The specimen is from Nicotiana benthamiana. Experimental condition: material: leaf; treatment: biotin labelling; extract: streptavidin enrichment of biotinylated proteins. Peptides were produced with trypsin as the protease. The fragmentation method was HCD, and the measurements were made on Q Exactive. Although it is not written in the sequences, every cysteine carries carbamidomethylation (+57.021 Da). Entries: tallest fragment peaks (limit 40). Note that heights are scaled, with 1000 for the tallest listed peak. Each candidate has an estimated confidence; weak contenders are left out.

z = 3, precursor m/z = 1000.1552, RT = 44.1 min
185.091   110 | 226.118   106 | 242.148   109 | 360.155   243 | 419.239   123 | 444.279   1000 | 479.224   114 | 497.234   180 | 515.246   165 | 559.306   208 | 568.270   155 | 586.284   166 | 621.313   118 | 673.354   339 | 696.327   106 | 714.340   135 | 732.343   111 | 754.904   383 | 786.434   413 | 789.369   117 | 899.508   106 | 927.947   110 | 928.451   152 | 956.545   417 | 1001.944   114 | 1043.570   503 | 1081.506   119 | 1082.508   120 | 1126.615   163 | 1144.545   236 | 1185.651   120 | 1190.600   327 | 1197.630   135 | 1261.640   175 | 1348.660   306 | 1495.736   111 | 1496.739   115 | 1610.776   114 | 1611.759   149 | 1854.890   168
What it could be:
1) TTSTAAAGAGLQNPFDFSAM(ox)SGLLNDPSIK [0.99]
Formula: C129H204N34O46S; Calculated monoisotopic mass: 2997.4390 Da; Precursor error: +1.6 ppm; Intensity explained: 73%; Bond coverage: 15 of 29; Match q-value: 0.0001
Identified fragments: 444.279 is y4; 1043.570 is y10; 956.545 is y9; 786.434 is y7; 673.354 is y6; 1190.600 is y11; 1348.660 is y13; 360.155 is internal-PFD; 1144.545 is b13; 559.306 is y5; 1261.640 is y12; 1854.890 is y17; 586.284 is b7-18; 515.246 is b6-18; 928.451 is y17^2+i; 714.340 is b9-18; 789.369 is b10; 1496.739 is y14+i; 1610.776 is y15; 732.343 is b9; 1495.736 is y14; 927.947 is y17^2; 185.091 is b2-18; 242.148 is internal-LQ; 899.508 is y8